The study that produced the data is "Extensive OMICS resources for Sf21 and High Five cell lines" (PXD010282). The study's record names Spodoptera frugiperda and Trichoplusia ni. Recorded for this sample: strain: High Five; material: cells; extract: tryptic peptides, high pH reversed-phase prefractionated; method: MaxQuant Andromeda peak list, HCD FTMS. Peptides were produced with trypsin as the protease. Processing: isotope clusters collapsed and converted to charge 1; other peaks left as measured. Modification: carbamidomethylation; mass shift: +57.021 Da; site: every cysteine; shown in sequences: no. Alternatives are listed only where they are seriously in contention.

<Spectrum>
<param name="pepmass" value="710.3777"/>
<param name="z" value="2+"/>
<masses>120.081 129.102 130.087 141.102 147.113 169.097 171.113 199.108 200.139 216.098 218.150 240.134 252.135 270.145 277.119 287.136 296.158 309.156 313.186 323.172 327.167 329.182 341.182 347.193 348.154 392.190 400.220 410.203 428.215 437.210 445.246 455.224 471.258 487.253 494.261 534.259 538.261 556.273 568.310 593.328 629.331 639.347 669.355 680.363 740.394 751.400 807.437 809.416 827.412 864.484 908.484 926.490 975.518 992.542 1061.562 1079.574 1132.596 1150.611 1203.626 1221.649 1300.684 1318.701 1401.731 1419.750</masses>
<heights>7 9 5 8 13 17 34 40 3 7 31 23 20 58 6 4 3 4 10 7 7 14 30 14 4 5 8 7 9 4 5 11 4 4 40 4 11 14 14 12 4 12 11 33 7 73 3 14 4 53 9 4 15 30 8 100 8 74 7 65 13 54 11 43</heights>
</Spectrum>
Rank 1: TPAASQIASVFEAK 0.99
Matched intensity: 94%
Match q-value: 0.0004
Protein match: Uncharacterized protein LOC113506337 isoform X1 (LOC113506337, A0A7E5WXF5)
Residues: 451-464
Species: Trichoplusia ni
Observed mass: 1418.741 Da
Order not shown by the fragments: none
Annotation: y1 at 147.113, y2 at 218.150, y3 at 347.193, y4 at 494.261, y5 at 593.328, y6 at 680.363, y7 at 751.400, y8 at 864.484, y9 at 992.542, y10 at 1079.574, y11 at 1150.611, y12 at 1221.649, y13 at 1318.701, b2 at 199.108, b3 at 270.145, b4 at 341.182, b5 at 428.215, b6 at 556.273, b7 at 669.355, b8 at 740.394, b10 at 926.490, y1-H2O at 129.102, y1-NH3 at 130.087, y2-H2O at 200.139, y3-H2O at 329.182, y9-NH3 at 975.518, y10-H2O at 1061.562, y11-H2O at 1132.596, y13-H2O at 1300.684, b3-H2O at 252.135, b4-H2O at 323.172, b5-H2O at 410.203, b6-H2O at 538.261, b9-H2O at 809.416, b10-H2O at 908.484, a2 at 171.113, a4 at 313.186, a5 at 400.220, prec at 1419.750, internal PA-CO at 141.102, internal PA at 169.097, internal SQ at 216.098, internal PAA at 240.134, internal FE at 277.119, internal ASQ at 287.136, internal PAAS at 327.167, internal FEA at 348.154, internal PAASQ at 455.224, internal PAASQI at 568.310, Imm-F at 120.081